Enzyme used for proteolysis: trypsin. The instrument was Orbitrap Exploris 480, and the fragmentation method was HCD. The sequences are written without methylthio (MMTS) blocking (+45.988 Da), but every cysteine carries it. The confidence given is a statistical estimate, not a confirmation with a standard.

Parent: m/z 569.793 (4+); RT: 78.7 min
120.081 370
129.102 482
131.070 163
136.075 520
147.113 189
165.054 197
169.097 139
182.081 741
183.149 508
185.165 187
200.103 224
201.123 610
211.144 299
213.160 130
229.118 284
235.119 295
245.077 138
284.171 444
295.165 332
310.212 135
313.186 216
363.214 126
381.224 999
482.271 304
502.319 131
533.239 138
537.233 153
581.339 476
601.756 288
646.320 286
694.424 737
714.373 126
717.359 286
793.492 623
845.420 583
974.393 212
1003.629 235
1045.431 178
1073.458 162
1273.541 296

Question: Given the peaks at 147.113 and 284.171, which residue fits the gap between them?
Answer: They sit 137.058 apart, and that matches histidine (H) (residue mass 137.059).

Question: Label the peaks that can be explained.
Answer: y3 at 381.224; y6 at 694.424; y7 at 793.492; a2 at 201.123; internal-PI-CO at 183.149; y1-H2O at 129.102; y5 at 581.339; y2 at 284.171; y4 at 482.271; internal-PI at 211.144; b11 at 1273.541; internal-PH at 235.119; b10++ at 601.756; b2 at 229.118; y9 at 1003.629; y1 at 147.113; internal-IV-CO at 185.165; b9 at 1073.458; b9++ at 537.233; internal-AP at 169.097; internal-ED at 245.077; internal-PIV at 310.212; y9++ at 502.319; internal-IV at 213.160; y3-H2O at 363.214

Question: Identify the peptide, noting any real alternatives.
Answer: VEDKLEEDDEAPIVLVTPHK (high)